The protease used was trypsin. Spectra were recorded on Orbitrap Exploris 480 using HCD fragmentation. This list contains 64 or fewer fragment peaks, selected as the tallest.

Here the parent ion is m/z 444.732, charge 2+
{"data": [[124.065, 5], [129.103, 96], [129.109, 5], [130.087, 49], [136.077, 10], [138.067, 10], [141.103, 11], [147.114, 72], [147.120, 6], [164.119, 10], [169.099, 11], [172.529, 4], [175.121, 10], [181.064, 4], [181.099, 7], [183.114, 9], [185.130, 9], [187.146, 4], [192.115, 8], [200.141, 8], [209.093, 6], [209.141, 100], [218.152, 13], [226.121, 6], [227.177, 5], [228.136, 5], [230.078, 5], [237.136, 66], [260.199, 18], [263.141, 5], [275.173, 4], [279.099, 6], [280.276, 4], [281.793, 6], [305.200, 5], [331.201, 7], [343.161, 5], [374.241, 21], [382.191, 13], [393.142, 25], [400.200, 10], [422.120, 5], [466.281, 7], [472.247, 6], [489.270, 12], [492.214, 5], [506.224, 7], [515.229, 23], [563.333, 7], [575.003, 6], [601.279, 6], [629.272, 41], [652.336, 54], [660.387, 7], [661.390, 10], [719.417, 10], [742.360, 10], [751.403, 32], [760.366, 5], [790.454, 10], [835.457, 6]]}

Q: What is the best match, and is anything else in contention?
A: HVYDNLK (prob. 99%)

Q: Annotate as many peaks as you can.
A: 147.114: y1; 260.199: y2; 374.241: y3; 489.270: y4; 652.336: y5; 751.403: y6; 237.136: b2; 400.200: b3; 515.229: b4; 629.272: b5; 742.360: b6; 129.103: y1-H2O; 130.087: y1-NH3; 472.247: y4-NH3; 382.191: b3-H2O; 209.141: a2; 601.279: a5; 200.141: int(NL-CO); 228.136: int(NL); 230.078: int(DN); 263.141: int(VY); 279.099: int(YD); 343.161: int(DNL); 393.142: int(YDN); 492.214: int(VYDN); 506.224: int(YDNL); 136.077: immonium Y

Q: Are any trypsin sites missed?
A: No, none.

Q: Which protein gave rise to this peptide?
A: Histone deacetylase (LOC113503209, A0A7E5WJI4), residues 361 to 367.

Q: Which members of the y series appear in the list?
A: y1, y2, y3, y4, y5 and y6.

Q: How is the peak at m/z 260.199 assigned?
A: The signal at m/z 260.199 is annotated y2: the last 2 residues (LK), charge 1+.